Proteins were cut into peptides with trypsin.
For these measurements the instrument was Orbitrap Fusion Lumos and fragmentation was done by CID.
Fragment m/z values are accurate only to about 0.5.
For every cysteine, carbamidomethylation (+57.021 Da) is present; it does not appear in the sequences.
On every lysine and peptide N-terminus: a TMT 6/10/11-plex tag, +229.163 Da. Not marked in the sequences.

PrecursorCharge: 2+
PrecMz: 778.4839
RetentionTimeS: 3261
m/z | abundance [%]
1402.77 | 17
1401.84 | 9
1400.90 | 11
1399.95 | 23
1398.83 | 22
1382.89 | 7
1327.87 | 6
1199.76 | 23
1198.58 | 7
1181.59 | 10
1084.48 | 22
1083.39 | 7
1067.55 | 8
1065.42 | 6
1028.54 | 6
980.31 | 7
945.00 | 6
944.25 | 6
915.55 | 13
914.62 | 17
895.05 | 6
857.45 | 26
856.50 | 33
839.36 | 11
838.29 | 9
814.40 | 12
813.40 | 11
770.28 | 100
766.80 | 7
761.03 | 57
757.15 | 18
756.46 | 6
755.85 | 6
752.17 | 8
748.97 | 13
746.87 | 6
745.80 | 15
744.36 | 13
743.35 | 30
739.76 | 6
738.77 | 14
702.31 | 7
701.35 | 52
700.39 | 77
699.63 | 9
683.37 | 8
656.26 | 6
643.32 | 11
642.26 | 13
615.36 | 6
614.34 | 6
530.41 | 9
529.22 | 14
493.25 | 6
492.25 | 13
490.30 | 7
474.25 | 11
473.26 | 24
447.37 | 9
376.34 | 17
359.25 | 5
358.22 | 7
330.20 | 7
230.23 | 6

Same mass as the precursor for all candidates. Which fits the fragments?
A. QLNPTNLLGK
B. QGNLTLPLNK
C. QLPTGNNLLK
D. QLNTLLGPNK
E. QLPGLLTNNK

Candidate B. Matching the b and y ions to the spectrum gives 3 for A, 11 for B, 4 for C, 5 for D and 5 for E.

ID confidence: 0.99
Matched peaks: a1+ at 330.20, y1+ at 376.34, y2-NH3+ at 473.26, y2-NH3+ isotope at 474.25, y2+ at 490.30, b3+ at 529.22, a4+ at 614.34, b4+ at 642.26, y4-NH3+ at 683.37, y4+ at 700.39, b5+ at 743.35, b5+ isotope at 744.36, precursor-NH3++ at 770.28, y5+ at 813.40, b6-NH3+ at 839.36, b6+ at 856.50, y6+ at 914.62, y9-NH3+ at 1181.59, y9+ at 1198.58